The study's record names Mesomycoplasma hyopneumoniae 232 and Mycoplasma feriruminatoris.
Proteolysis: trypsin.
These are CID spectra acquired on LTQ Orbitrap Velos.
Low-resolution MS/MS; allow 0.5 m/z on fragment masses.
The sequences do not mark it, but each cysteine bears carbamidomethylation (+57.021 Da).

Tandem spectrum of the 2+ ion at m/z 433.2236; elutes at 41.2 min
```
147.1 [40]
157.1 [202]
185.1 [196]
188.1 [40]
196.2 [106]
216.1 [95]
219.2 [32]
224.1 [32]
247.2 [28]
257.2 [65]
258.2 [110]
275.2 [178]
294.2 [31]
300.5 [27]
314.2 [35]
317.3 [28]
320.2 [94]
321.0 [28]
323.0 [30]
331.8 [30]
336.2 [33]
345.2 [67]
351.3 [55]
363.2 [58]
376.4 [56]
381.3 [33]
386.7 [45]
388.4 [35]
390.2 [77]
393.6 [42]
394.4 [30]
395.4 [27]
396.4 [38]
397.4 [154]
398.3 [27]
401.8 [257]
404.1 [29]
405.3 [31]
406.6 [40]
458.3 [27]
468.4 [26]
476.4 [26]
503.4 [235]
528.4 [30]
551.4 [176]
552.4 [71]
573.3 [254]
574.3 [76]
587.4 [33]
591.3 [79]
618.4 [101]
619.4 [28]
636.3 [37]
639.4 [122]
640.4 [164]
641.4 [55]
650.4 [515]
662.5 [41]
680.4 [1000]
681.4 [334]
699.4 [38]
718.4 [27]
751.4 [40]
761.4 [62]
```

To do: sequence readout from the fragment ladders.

With m/z 433.2236 and charge 2+, the precursor has a neutral mass of 864.433 Da.

Reading from the C-terminal end, the y series starts at water plus a proton (19.018):
y1 147.1: +128.1 = K/Q
y2 275.2: +128.1 = K/Q
y3 390.2: +115.0 = D
y4 503.4: +113.2 = L/I
y5 650.4: +147.0 = F
y6 751.4: +101.0 = T
The gap from the last y ion to the whole peptide (MH+) is 114.0, which corresponds to N

b series from the N-terminal end, starting value H+ (1.007):
b2 216.1: +215.1 = a gap, perhaps K/Q + S, or N + T
b3 363.2: +147.1 = F
b4 476.4: +113.2 = L/I
b5 591.3: +114.9 = D
End of the b ladder to MH+ - H2O: 256.1 = maybe K/Q + K/Q

Peptide match NTFLDQK; calc. mass 864.434 Da. The ladders do not distinguish L from I or K from Q.

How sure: confident, 99%
Assigned peaks: y1+ (147.1), y2+ (275.2), y3+ (390.2), y4+ (503.4), y5+ (650.4), y6+ (751.4), b2+ (216.1), b3+ (363.2), b4+ (476.4), b5+ (591.3), y2-H2O+ (257.2), y2-NH3+ (258.2), b3-H2O+ (345.2), b4-H2O+ (458.3), b5-H2O+ (573.3), a2+ (188.1)